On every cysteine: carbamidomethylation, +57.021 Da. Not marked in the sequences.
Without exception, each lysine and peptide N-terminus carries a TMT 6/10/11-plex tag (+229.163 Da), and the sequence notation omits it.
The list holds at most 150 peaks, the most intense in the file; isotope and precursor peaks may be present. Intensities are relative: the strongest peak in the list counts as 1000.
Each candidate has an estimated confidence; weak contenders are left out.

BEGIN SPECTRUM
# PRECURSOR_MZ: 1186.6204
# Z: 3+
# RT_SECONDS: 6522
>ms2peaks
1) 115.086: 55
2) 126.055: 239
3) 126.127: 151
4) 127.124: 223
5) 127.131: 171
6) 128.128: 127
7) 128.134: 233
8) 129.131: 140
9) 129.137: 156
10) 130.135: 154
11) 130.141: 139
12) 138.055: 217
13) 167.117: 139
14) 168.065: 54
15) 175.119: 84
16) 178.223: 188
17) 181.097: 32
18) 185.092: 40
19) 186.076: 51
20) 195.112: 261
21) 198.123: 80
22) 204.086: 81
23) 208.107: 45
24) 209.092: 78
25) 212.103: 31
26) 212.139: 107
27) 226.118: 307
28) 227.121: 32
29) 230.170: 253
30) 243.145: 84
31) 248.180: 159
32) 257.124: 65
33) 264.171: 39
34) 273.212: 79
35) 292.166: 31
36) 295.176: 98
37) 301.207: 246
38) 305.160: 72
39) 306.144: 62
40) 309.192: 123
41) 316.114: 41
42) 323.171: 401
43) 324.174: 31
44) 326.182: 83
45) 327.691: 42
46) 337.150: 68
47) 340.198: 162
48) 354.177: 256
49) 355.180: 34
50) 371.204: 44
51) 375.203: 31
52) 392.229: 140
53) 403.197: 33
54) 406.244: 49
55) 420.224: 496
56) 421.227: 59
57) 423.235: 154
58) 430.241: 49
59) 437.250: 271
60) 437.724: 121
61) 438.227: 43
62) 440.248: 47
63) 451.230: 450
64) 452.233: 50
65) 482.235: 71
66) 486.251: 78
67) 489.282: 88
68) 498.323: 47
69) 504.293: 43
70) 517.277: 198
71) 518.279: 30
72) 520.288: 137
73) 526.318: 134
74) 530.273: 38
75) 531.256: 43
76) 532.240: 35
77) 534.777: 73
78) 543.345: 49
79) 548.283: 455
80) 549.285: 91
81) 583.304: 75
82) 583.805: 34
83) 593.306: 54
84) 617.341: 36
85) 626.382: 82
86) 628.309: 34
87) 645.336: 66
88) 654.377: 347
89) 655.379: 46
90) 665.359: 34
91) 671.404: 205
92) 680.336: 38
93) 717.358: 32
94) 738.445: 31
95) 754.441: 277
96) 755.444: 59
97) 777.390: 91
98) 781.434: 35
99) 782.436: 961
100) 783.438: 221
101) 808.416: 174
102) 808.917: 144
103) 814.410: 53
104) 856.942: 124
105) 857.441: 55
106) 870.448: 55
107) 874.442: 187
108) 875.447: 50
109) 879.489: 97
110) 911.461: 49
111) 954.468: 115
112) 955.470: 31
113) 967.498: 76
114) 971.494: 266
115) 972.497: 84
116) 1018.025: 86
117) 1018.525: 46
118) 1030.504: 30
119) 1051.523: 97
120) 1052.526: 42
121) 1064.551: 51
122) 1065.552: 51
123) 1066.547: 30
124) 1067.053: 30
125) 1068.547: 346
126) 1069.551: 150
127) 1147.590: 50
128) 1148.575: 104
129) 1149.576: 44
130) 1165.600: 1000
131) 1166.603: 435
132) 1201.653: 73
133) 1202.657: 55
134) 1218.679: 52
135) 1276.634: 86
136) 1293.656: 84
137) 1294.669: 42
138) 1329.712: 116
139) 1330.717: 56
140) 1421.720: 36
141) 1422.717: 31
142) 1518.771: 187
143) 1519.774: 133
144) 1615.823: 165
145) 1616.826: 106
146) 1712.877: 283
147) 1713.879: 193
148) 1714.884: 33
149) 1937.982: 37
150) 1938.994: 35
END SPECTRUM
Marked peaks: 126.13 reporter ion, 127.12 reporter ion, 127.13 reporter ion, 128.13 reporter ion, 128.13 reporter ion, 129.13 reporter ion, 129.14 reporter ion, 130.14 reporter ion, 130.14 reporter ion, 167.12 int(PP-28), 175.12 y1, 185.09 int(PS), 195.11 int(PP), 198.12 int(PQ-28), 226.12 int(PQ), 227.12 int(PQ) iso1, 230.17 tag ion, 257.12 int(QQ), 273.21 a1, 292.17 int(PPP), 301.21 b1, 323.17 int(QPP), 324.17 int(QPP) iso1, 326.18 y3-17, 354.18 int(PQQ), 355.18 int(PQQ) iso1, 420.22 int(QPPP), 421.23 int(QPPP) iso1, 430.24 y4, 437.72 y8^2, 438.23 y8^2 iso1, 451.23 int(QQPP), 452.23 int(QQPP) iso1, 482.24 int(PQQQ), 486.25 y9^2, 498.32 a3, 517.28 int(PPPPQ), 518.28 int(PPPPQ) iso1, 526.32 b3, 532.24 int(PPSYS), 534.78 y10^2, 548.28 int(PPPQQ), 549.29 int(PPPQQ) iso1, 583.30 y11^2, 583.81 y11^2 iso1, 593.31 y5, 626.38 a4, 645.34 int(PPPQQP), 654.38 b4, 655.38 b4 iso1, 680.34 y6, 754.44 a5, 755.44 a5 iso1, 777.39 y7, 782.44 b5, 783.44 b5 iso1, 808.42 y15^2, 808.92 y15^2 iso1, 856.94 y16^2, 857.44 y16^2 iso1, 874.44 y8, 875.45 y8 iso1, 879.49 b6, 954.47 y9-17, 955.47 y9-17 iso1, 971.49 y9, 972.50 y9 iso1, 1018.03 y19^2, 1018.53 y19^2 iso1, 1051.52 y10-17, 1052.53 y10-17 iso1, 1068.55 y10, 1069.55 y10 iso1, 1147.59 y11-18, 1148.58 y11-17, 1149.58 y11-17 iso1, 1165.60 y11, 1166.60 y11 iso1, 1201.65 b9, 1202.66 b9 iso1, 1276.63 y12-17, 1293.66 y12, 1294.67 y12 iso1, 1329.71 b10, 1330.72 b10 iso1, 1421.72 y13, 1422.72 y13 iso1, 1518.77 y14, 1519.77 y14 iso1, 1615.82 y15, 1616.83 y15 iso1, 1712.88 y16, 1713.88 y16 iso1, 1714.88 y16 iso2, 1937.98 y18, 1938.99 y18 iso1
Rank 1: APQQQPPPQQPPPPQPPPQQPPPPPSYSPAR
Est. probability: 99%
Alternative assignments: none close
Modified residues: only the fixed ones
Molecular formula: C160[13C]4H246N43[15N]O45
Monoisotopic mass: 3556.8418 Da
Cleavages seen: 23 of 30
Protein: Heterogeneous nuclear ribonucleoprotein U-like protein 1 (Hnrnpul1, Q8VDM6)
Position in protein: 694-724
Organism: Mus musculus
Order not fixed by the main ion series: P2-Q3, P7-Q9, P14-Q15, S28-A30

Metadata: This one is from Mus musculus. Experimental condition: strain: mouse embryonic fibroblasts; material: cells; medium: 25 mM glucose medium; extract: Fe-NTA phosphopeptide enrichment; mixed genotypes: IRE1 knockout and IRE1 knockout with IRE1-HA re-expression. The sample was digested using trypsin. Tandem mass spectra were obtained on Orbitrap Fusion Lumos by means of HCD fragmentation.